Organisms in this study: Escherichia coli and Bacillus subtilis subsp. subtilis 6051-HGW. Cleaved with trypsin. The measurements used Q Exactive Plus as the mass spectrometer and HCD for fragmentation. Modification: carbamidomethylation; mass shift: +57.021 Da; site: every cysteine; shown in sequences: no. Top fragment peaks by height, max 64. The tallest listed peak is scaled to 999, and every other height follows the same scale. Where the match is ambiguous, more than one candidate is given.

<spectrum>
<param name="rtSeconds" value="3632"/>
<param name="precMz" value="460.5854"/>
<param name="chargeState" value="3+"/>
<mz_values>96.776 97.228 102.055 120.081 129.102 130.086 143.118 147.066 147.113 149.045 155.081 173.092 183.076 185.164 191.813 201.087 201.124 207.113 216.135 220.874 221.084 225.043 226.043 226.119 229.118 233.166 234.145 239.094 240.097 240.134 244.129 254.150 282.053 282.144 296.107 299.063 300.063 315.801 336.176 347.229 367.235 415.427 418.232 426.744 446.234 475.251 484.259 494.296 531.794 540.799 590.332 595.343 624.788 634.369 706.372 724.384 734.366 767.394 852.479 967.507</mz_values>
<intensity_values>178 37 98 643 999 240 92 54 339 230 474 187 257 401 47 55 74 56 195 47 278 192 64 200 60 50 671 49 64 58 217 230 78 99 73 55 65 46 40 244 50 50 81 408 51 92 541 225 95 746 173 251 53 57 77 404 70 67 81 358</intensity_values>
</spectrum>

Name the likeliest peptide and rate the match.
EAVIDKETFLSK
Confidence: 0.99

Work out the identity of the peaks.
- a1, 102.055
- F immonium, 120.081
- y1-H2O, 129.102
- y1-NH3, 130.086
- y1, 147.113
- a2, 173.092
- b2-H2O, 183.076
- b2, 201.087
- int(LS), 201.124
- y2-H2O, 216.135
- int(ID), 229.118
- y2, 234.145
- int(DK), 244.129
- b3-H2O, 282.144
- y3, 347.229
- y7-NH3^2, 418.232
- y7^2, 426.744
- y8-H2O^2, 475.251
- y8^2, 484.259
- y4, 494.296
- y9-H2O^2, 531.794
- y9^2, 540.799
- y10^2, 590.332
- y5, 595.343
- y6-H2O, 706.372
- y6, 724.384
- b7-H2O, 767.394
- y7, 852.479
- y8, 967.507

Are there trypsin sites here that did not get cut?
The peptide has 1, after K6.

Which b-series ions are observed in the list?
b2.

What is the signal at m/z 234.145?
Ion: y2. m/z: 234.145. Corresponds to the last 2 residues (SK), charge 1+.

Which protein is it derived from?
Dihydroorotase (pyrC, P25995, Bacillus subtilis), residues 384 to 395.